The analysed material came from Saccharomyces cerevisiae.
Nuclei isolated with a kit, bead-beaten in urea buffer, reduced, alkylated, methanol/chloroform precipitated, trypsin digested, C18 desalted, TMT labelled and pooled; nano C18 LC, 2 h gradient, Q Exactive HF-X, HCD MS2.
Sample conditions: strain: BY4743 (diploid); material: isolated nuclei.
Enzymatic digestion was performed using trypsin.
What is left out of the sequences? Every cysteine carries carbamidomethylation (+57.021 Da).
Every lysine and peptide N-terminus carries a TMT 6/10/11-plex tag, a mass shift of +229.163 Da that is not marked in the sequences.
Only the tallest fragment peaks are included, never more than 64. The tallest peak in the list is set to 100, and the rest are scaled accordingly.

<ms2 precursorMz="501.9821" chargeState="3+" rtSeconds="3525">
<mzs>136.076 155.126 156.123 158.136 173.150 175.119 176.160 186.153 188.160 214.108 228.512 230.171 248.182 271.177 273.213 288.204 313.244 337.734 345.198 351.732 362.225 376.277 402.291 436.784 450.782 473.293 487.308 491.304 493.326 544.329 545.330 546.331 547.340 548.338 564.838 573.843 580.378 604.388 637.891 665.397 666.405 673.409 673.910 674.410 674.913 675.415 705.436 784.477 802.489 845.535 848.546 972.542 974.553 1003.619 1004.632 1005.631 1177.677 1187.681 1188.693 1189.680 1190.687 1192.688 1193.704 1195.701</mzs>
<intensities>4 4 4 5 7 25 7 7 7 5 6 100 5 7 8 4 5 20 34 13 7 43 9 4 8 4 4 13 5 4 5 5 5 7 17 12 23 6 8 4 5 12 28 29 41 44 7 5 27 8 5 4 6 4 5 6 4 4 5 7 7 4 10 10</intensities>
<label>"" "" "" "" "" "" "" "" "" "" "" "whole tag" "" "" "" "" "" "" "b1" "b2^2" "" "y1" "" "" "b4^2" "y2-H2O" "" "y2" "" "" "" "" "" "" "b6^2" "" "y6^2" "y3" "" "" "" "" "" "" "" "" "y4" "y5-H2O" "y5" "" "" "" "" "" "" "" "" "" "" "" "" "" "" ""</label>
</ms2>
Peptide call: DKPTIDK (near certain)
Formula: C59[13C]12H121N12[15N]3O19
Precursor error: -2.1 ppm
Intensity explained: 39%
Bonds covered: 6 of 6
Species: Saccharomyces cerevisiae
Neutral mass: 1502.924 Da
Order taken from the database: none